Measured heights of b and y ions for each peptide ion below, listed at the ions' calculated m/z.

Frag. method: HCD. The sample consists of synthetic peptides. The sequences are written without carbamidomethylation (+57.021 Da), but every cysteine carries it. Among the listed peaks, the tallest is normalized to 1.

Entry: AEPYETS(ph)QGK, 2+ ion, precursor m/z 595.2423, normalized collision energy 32
147.11  0.040 y1
201.09  0.360 b2
204.13  0.070 y2
298.14  0.020 b3
332.19  0.080 y3
461.20  0.010 b4
495.20  1.000 y8²⁺
499.19  0.050 y4
600.24  0.060 y5
729.28  0.100 y6
892.34  0.220 y7
989.40  0.320 y8

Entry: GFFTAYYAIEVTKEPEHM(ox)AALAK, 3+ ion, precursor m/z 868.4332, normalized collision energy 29
147.11  0.070 y1
205.10  0.450 b2
218.15  0.070 y2
331.23  0.090 y3
352.17  0.320 b3
379.20  0.020 y7²⁺
402.27  0.090 y4
453.21  0.260 b4
473.31  0.060 y5
492.25  0.110 y9²⁺
524.25  0.160 b5
620.34  0.070 y6
620.82  0.050 y11²⁺
671.35  0.140 y12²⁺
687.31  0.070 b6
720.88  0.130 y13²⁺
757.40  0.120 y7
785.40  0.180 y14²⁺
841.94  0.280 y15²⁺
859.43  0.040 b15²⁺
877.46  0.530 y16²⁺
886.45  0.040 y8
921.41  0.020 b8
958.99  0.800 y17²⁺
983.50  0.510 y9
1040.52  1.000 y18²⁺
1076.04  0.690 y19²⁺
1112.54  0.250 y10
1126.57  0.720 y20²⁺
1200.10  0.300 y21²⁺
1240.64  0.110 y11
1341.68  0.190 y12
1440.75  0.070 y13
1569.79  0.050 y14

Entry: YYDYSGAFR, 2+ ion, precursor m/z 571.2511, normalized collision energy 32
175.12  0.060 y1
322.19  0.020 y2
327.13  0.100 b2
393.22  0.020 y3
442.16  0.150 b3
450.25  0.130 y4
537.28  0.300 y5
700.34  0.430 y6
815.37  1.000 y7
978.43  0.240 y8

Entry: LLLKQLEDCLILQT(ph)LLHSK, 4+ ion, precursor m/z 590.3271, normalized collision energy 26
227.18  0.550 b2
234.14  0.140 y2
371.20  0.190 y3
453.73  0.070 y7²⁺
484.29  0.160 y4
510.27  0.310 y8²⁺
557.30  0.190 b9²⁺
566.81  0.320 y9²⁺
596.41  0.110 b5
597.37  0.070 y5
623.35  0.150 y10²⁺
670.39  0.080 b11²⁺
673.68  0.120 y16³⁺
703.37  0.090 y11²⁺
709.50  0.120 b6
711.38  1.000 y17³⁺
749.07  0.360 y18³⁺
760.88  0.230 y12²⁺
778.39  0.080 y6
825.40  0.120 y13²⁺
881.94  0.110 y14²⁺
906.44  0.130 y7
945.97  0.140 y15²⁺
953.57  0.090 b8
1019.53  0.280 y8
1113.60  0.160 b9
1226.68  0.130 b10

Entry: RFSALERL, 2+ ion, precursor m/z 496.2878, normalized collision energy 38
132.10  0.280 y1
288.20  0.320 y2
391.21  0.050 b3
417.25  0.150 y3
430.74  0.300 b7²⁺
462.25  0.490 b4
575.33  1.000 b5
601.37  0.120 y5
688.40  0.480 y6
704.37  0.820 b6
835.47  0.520 y7

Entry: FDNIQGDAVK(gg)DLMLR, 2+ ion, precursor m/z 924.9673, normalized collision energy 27
175.12  0.120 y1
263.10  0.080 b2
288.20  0.130 y2
377.15  0.590 b3
419.24  0.080 y3
490.23  0.210 b4
532.33  0.160 y4
618.29  0.090 b5
647.35  0.200 y5
680.36  0.060 y11²⁺
736.90  0.110 y12²⁺
793.92  0.160 y13²⁺
889.49  0.330 y6
960.44  0.050 b9
988.56  0.180 y7
1059.60  0.240 y8
1174.62  0.240 y9
1231.65  1.000 y10
1317.61  0.040 b11
1359.70  0.820 y11
1472.79  0.090 y12

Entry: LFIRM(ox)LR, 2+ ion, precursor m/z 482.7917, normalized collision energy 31
175.12  1.000 y1
261.16  0.800 b2
288.20  0.170 y2
352.72  0.110 y5²⁺
374.24  0.040 b3
426.25  0.080 y6²⁺
435.24  0.130 y3
530.34  0.190 b4
677.38  0.090 b5
704.42  0.040 y5
790.46  0.150 b6

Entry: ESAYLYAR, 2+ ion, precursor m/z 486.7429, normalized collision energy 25
175.12  0.070 y1
217.08  0.080 b2
246.16  0.270 y2
261.66  0.010 y4²⁺
288.12  0.050 b3
343.19  0.150 y5²⁺
378.71  0.020 y6²⁺
409.22  1.000 y3
422.22  0.010 y7²⁺
451.18  0.020 b4
522.30  0.970 y4
685.37  0.430 y5
756.40  0.290 y6
843.44  0.070 y7

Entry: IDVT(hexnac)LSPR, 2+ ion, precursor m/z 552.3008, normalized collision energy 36
175.12  0.230 y1
229.12  1.000 b2
272.17  0.700 y2
328.19  0.270 b3
359.20  0.680 y3
472.29  0.870 y4
776.41  0.160 y5
875.48  0.110 y6
990.51  0.050 y7